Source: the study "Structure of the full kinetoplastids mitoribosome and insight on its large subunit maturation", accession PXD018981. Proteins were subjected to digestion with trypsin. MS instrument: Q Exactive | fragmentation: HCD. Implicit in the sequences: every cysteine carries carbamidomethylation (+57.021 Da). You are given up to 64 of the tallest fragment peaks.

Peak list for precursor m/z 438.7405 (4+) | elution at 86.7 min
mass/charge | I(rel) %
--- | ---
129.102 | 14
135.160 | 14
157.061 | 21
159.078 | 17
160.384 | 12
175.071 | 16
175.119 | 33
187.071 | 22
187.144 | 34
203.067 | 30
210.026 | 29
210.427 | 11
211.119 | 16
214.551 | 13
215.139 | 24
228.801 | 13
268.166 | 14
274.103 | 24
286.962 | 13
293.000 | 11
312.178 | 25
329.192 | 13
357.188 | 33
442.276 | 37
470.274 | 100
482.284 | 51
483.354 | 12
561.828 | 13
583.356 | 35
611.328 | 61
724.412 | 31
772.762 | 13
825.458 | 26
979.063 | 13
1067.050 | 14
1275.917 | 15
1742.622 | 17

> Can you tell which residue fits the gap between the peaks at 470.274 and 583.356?
The observed gap, 113.082, agrees with the residue mass of leucine or isoleucine (L/I), 113.084.

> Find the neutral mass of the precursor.
It comes to 1750.933 Da, via (m/z − 1.00728) × 4.

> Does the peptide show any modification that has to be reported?
Modifications to report: none.

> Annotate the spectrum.
175.12 y1 +R, 312.18 y2 +H, 482.28 y4 +AV, 611.33 y5 +E, 724.41 y6 +L, 825.46 y7 +T, 357.19 b3 +ARE, 470.27 b4 +L, 583.36 b5 +L, 211.12 b2-NH3, 329.19 a3, 442.28 a4, 159.08 internal-DA-CO, 175.07 internal-SD-CO, 187.07 internal-DA, 187.14 internal-TL-CO, 203.07 internal-SD, 215.14 internal-TL, 274.10 internal-SDA

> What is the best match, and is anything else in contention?
ARELLSDAATLEAVHR (0.99)

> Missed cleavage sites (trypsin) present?
Missed sites: 1, after R2.